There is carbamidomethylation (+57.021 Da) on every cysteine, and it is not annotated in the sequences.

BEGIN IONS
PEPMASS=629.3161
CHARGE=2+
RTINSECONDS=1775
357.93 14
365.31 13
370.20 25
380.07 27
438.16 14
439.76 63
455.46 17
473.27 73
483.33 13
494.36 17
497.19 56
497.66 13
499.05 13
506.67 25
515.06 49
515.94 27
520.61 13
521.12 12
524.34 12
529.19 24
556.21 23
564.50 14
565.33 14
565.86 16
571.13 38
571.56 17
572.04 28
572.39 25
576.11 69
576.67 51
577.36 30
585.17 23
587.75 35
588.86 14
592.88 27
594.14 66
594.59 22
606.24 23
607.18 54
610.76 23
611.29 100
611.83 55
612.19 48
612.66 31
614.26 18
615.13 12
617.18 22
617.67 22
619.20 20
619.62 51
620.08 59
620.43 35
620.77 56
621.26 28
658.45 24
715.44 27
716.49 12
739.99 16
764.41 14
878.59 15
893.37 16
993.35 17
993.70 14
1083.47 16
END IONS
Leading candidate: TYDYGGKGAIGR
Confidence: 99%
Calculated monoisotopic mass: 1256.6149 Da
Bond coverage: 6 of 11
Precursor neutral mass: 1256.618 Da
Assigned peaks: 380.07 b3 | 439.76 y9^2 | 473.27 y5 | 497.19 y10^2 | 620.08 parent-H2O^2 | 658.45 y7 | 715.44 y8 | 716.49 y8 isotope | 878.59 y9 | 993.35 y10 | 1083.47 b11

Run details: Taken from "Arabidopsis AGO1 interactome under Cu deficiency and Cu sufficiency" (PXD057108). This one is from Arabidopsis thaliana. The study searches for proteins interacting with ARGONAUTE 1 (AGO1) in Arabidopsis seedlings grown under copper deficiency or copper sufficiency. Twin-Strep-tagged AGO1 complexes from independent transgenic lines were affinity purified and identified by tandem MS, with a TST-GFP line as a control for nonspecific binding. Recorded for this sample: strain: Col-0; material: seedlings; time: 12 days growth; extract: Strep-Tactin affinity purification of TST-AGO1 complexes. The peptides come from proteins digested with trypsin. Acquisition: CID on Orbitrap Fusion. Expect fragment mass errors of up to 0.5 m/z.